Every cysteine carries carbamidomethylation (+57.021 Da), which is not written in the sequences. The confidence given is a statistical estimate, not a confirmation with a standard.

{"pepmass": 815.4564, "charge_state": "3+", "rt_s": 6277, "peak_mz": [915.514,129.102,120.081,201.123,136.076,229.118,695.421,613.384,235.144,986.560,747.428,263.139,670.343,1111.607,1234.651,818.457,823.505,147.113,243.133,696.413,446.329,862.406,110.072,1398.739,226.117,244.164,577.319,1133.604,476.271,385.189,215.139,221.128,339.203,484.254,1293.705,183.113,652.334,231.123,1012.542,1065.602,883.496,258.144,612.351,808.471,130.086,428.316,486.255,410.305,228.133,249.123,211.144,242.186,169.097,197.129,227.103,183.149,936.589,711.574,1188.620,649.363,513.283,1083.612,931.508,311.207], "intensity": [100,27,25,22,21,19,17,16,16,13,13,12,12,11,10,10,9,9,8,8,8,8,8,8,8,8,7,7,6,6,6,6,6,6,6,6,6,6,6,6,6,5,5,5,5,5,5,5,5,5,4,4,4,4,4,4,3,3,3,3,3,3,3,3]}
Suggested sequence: VETGVLKPGMVVTFAPAGLTTEVK
Posterior probability: 99%
Theoretical neutral mass: 2443.3396 Da
Intensity explained: 58%
Backbone bonds with an ion: 13 of 23
Residues the ladder does not order: V1-E2, T3-V5, L6-M10, G18-L19, T21-V23
Peak labels:
ion	m/z
immonium F	120.08
y1-H2O+	129.10
y1-NH3+	130.09
y1+	147.11
int(AP)	169.10
int(LT-H2O)	197.13
a2+	201.12
int(LT)	215.14
int(TF-CO)	221.13
int(PAG)	226.12
b2+	229.12
int(LK)	242.19
int(TF)	249.12
int(TGV)	258.14
int(PAGL)	339.20
int(PGMV)	385.19
y4+	476.27
b5+	486.26
y5+	577.32
y7+	747.43
y8+	818.46
y9+	915.51
y10+	986.56
b10+	1012.54
b11+	1111.61
y11+	1133.60
y12+	1234.65
b13-H2O+	1293.71

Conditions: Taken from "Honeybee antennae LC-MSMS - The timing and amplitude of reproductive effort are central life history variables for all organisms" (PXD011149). The sample originates from Apis mellifera. Proteins were subjected to digestion with trypsin. Note that the instrument was Q Exactive.